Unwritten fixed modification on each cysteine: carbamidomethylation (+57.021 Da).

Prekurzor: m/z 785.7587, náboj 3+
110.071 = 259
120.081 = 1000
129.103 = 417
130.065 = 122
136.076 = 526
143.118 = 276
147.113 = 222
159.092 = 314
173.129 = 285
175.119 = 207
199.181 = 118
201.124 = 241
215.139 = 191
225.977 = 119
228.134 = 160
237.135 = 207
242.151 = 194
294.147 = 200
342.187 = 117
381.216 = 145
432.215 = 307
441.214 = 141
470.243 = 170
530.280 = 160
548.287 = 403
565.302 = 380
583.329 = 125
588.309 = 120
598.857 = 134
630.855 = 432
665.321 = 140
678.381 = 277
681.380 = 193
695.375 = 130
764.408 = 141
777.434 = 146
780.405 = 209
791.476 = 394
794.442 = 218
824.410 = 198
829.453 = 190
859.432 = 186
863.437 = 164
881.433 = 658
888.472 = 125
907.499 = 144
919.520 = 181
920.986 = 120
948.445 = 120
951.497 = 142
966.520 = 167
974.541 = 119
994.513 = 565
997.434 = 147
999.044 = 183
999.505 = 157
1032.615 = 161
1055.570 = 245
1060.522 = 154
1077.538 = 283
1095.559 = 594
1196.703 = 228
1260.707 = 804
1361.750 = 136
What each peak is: 1260.707 -> y11, 881.433 -> b10, 1095.559 -> b12, 994.513 -> b11, 630.855 -> y11^2, 129.103 -> y1-18, 548.287 -> b12^2, 791.476 -> y7, 565.302 -> y5, 432.215 -> b10-18^2, 1077.538 -> b12-18, 678.381 -> y6, 110.071 -> imm(H), 1196.703 -> y11-64, 147.113 -> y1, 237.135 -> b2, 294.147 -> y2, 824.410 -> b9, 242.151 -> internal-LQ, 681.380 -> y12^2, 215.139 -> internal-IT, 919.520 -> y8, 470.243 -> internal-PMLQ, 966.520 -> a11, 1032.615 -> y9, 441.214 -> b10^2, 1361.750 -> y12, 598.857 -> y11-64^2, 583.329 -> internal-PMLQL, 342.187 -> internal-PML
Candidate sequences:
* HVGMIAGGTGITPMLQLITAVM(+15.99)K | 0.99
Molecular formula: C103H179N27O29S3
Intensity explained: 56%
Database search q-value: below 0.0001
Observed mass: 2354.254 Da
Stretches of unproven order: H1-V2, G3-T9, P13-M14, T19-V21

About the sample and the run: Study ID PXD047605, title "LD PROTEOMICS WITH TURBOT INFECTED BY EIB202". The sample was obtained from Scophthalmus maximus. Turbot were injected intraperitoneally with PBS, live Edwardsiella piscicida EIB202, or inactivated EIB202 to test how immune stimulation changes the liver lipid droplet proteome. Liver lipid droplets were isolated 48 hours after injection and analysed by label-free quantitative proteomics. Proteins were proteolysed with trypsin. Peptides were fragmented with HCD and the spectra were recorded on Q Exactive HF.